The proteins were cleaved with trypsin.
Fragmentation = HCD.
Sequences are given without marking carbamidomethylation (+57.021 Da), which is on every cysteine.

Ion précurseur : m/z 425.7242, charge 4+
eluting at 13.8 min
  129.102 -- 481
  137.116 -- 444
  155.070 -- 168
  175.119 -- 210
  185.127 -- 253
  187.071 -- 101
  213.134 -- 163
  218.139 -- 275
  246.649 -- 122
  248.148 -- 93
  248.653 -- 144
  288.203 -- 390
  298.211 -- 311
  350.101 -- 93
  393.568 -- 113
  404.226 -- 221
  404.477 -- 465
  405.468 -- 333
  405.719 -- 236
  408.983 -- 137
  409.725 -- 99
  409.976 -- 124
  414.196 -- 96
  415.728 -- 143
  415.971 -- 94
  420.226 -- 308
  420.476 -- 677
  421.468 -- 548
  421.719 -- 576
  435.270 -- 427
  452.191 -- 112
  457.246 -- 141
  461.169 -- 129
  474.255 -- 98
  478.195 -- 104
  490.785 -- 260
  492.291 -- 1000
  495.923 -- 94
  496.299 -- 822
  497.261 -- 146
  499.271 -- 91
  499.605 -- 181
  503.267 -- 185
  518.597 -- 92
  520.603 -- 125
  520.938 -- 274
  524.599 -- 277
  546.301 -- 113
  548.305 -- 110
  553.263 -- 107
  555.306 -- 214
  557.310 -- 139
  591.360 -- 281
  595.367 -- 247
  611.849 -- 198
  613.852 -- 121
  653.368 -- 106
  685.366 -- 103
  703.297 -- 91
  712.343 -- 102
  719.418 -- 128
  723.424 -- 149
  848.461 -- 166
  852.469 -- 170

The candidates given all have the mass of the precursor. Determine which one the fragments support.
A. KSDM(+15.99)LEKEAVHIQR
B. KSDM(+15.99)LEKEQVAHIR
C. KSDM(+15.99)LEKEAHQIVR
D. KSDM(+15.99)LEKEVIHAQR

The answer is B. A count of matched b and y ions gives 11 for A, 16 for B, 11 for C and 10 for D.

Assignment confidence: 99%
Assigned peaks:
- y1, 175.119
- y3++, 213.134
- y4++, 248.653
- y2, 288.203
- internal SDM(+15.99), 350.101
- parent-CH4SO++++, 409.725
- parent-CH4SO++++ iso1, 409.976
- b4-CH4SO, 414.196
- parent-NH3++++, 421.468
- parent-NH3++++ iso1, 421.719
- y11+++, 457.246
- b4-NH3, 461.169
- b4, 478.195
- y8++, 490.785
- y4, 496.299
- y13+++, 524.599
- y9-H2O++, 546.301
- b9++, 553.263
- y9++, 555.306
- y5, 595.367
- y10++, 611.849
- y11-CH4SO++, 653.368
- y11++, 685.366
- b6-NH3, 703.297
- y6, 723.424
- y7, 852.469